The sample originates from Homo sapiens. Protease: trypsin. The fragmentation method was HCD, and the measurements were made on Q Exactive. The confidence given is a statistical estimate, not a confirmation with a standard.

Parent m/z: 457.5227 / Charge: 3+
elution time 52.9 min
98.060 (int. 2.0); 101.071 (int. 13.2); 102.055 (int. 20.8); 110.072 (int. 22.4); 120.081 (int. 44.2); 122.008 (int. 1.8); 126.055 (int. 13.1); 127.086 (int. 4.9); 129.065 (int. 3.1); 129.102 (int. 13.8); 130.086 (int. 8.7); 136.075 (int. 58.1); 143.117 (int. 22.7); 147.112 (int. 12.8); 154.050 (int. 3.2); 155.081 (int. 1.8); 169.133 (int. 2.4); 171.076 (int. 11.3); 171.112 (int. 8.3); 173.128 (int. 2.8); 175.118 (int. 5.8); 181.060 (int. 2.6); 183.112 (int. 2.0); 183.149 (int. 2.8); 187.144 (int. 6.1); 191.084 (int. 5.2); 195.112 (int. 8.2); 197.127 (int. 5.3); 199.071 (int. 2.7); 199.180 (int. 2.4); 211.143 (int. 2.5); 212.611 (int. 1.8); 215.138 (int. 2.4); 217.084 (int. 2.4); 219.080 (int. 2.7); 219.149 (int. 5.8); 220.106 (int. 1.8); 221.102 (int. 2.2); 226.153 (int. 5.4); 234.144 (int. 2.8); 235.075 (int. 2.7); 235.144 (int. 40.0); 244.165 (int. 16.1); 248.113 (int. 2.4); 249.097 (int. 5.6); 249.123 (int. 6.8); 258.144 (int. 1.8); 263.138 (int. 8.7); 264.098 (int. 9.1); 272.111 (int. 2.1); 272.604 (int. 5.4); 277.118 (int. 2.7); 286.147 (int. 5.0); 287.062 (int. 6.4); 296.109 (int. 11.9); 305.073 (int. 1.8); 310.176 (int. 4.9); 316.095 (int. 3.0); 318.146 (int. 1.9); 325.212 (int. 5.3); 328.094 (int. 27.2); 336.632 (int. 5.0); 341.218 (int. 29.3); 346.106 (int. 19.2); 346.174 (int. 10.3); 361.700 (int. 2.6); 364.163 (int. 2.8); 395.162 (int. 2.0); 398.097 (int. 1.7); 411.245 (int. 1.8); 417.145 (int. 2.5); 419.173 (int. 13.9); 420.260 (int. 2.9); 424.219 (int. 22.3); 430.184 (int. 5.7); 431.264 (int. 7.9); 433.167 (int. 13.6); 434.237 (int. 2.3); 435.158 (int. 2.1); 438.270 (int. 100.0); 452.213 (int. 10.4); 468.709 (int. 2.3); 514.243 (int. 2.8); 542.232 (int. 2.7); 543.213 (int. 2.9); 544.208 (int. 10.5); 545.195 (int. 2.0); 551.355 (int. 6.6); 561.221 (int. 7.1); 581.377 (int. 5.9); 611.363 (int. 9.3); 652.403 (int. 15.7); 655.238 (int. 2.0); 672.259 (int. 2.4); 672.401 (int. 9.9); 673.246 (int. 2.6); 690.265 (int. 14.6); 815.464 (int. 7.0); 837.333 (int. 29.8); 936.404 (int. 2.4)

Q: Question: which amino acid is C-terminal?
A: Lysine, K.

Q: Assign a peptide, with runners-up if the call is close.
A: ESM(ox)AVFEQHC(mmts)K - 99%

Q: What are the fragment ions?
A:
y1: 147.112
y2: 296.109
y3: 433.167
y4: 561.221
y5: 690.265
y6: 837.333
y6++: 419.173
y7: 936.404
y7++: 468.709
b2: 217.084
b4: 435.158
y1-H2O: 129.102
y1-NH3: 130.086
y4-H2O: 543.213
y4-NH3: 544.208
y4-NH3++: 272.604
y5-H2O: 672.259
y5-NH3: 673.246
y5-H2O++: 336.632
b2-H2O: 199.071
b3-H2O: 346.106
b4-H2O: 417.145
a1: 102.055
int. M(ox)AV: 318.146
int. FEQH: 542.232
Imm-Q: 101.071
Imm-H: 110.072
Imm-F: 120.081

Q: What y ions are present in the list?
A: y1, y2, y3, y4, y5, y6 and y7.

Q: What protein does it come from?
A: Mitogen-activated protein kinase kinase kinase 7 (MAP3K7, O43318), residues 518 to 528.

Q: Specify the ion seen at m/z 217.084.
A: m/z 217.084 represents b2, namely the first 2 residues (ES), charge 1+.

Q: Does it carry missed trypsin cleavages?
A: None were missed.